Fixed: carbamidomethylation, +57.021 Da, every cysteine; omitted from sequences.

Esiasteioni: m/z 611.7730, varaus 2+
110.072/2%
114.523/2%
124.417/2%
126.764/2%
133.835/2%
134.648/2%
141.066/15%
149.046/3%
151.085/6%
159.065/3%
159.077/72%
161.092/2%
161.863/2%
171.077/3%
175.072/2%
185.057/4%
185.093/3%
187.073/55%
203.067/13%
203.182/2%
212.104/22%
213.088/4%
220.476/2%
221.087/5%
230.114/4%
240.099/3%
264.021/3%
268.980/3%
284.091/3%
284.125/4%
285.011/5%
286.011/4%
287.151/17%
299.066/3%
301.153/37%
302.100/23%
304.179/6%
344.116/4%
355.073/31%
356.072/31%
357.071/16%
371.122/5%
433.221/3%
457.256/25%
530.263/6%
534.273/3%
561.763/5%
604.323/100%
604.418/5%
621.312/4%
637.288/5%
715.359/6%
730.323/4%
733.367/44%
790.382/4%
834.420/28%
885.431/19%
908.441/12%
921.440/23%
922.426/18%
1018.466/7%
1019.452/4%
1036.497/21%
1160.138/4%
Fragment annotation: 301.153: y3 +PNA, 457.256: y4 +R, 604.323: y5 +F, 733.367: y6 +E, 834.420: y7 +T, 921.440: y8 +S, 187.073: b2 +DA, 302.100: b3 +D, 1019.452: b9, 284.125: y3-NH3, 715.359: y6-H2O, 1018.466: y9-H2O, 284.091: b3-H2O, 371.122: b4-H2O, 159.077: a2, 175.072: internal DS-CO, 185.057: internal DS-H2O, 203.067: internal DS, 212.104: internal PN, 304.179: internal FR, 433.221: internal EFR, 534.273: internal TEFR
Possible peptides:
1) DADSTEFRPNA - 99%
Modifications: none
Chemical formula: C50H75N15O21
Monoisotopic mass: 1221.5262 Da
Bond coverage: 8 of 10
Order taken from the database: D1-A2, N10-A11

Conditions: Organism: Homo sapiens. MS/MS fragmentation: HCD.